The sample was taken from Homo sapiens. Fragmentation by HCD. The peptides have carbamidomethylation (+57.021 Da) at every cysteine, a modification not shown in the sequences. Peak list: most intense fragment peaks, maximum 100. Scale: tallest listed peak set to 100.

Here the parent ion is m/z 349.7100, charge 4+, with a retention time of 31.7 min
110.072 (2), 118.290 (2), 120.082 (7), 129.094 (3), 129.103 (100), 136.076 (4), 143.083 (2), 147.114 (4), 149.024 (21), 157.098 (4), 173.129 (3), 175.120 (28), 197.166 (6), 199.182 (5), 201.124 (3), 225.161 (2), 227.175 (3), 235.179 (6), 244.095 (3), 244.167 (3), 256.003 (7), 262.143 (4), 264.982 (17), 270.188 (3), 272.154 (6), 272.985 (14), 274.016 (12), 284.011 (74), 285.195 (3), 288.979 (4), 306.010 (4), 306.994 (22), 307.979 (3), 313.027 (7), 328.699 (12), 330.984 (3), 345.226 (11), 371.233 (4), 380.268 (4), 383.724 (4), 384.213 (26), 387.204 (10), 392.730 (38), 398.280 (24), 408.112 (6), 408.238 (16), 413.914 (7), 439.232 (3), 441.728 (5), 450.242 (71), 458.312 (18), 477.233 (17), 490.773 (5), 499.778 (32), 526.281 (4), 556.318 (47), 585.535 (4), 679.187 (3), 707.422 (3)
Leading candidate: RKIVDQIRPDR
Confidence: 90%
PTMs: none
Molecular formula: C59H106N22O17
Theoretical neutral mass: 1394.8106 Da
Explained intensity: 39%
Cleavages seen: 9 of 10
Assigned peaks:
* 175.120 = y(1)
* 244.095 = int. DQ
* 272.154 = y(4)++
* 328.699 = y(5)++
* 383.724 = y(6)-H2O++
* 384.213 = y(6)-NH3++
* 387.204 = y(3)
* 392.730 = y(6)++
* 413.914 = y(10)+++
* 441.728 = y(7)-NH3++
* 450.242 = y(7)++
* 490.773 = y(8)-H2O++
* 499.778 = y(8)++
* 526.281 = y(4)-NH3
* 556.318 = y(9)++